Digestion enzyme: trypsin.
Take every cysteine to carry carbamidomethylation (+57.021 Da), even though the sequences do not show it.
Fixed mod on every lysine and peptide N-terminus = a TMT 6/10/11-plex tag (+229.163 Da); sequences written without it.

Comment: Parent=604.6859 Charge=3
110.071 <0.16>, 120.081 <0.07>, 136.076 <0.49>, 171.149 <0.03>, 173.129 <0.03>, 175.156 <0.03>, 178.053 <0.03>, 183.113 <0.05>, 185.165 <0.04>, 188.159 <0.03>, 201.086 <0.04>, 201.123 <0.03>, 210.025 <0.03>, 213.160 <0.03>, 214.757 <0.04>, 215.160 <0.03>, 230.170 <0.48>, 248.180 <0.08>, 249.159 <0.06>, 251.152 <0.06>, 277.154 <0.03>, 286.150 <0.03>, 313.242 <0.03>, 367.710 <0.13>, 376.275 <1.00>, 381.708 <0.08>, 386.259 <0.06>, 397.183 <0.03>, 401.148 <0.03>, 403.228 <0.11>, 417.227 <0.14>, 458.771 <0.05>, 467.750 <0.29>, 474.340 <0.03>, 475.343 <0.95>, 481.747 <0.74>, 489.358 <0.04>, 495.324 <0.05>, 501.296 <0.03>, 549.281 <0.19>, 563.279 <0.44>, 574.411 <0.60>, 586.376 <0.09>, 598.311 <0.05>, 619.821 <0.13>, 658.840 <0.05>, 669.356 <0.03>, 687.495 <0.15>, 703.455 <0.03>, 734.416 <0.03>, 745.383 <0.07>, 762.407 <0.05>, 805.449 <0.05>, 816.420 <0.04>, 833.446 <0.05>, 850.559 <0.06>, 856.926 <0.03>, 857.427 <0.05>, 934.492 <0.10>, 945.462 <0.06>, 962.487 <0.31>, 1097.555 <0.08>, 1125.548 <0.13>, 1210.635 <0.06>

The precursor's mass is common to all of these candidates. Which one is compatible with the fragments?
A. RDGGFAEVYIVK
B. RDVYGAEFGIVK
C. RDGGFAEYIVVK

C, RDGGFAEYIVVK. Matched fragment ions of the b and y series: 12 for A, 5 for B and 17 for C.

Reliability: secure
Fragment annotation:
120.081: Imm-F
136.076: Imm-Y
185.165: int IV-CO
201.086: int AE
213.160: int IV
230.170: whole tag
249.159: int YI-CO
251.152: b2++
277.154: int YI
376.275: y1
381.708: b5++
417.227: b6++
475.343: y2
481.747: b7++
501.296: b2
563.279: b8++
574.411: y3
598.311: b4-NH3
619.821: b9++
669.356: b10++
687.495: y4
734.416: a5
745.383: b5-NH3
762.407: b5
805.449: a6
816.420: b6-NH3
833.446: b6
850.559: y5
934.492: a7
945.462: b7-NH3
962.487: b7
1097.555: a8
1125.548: b8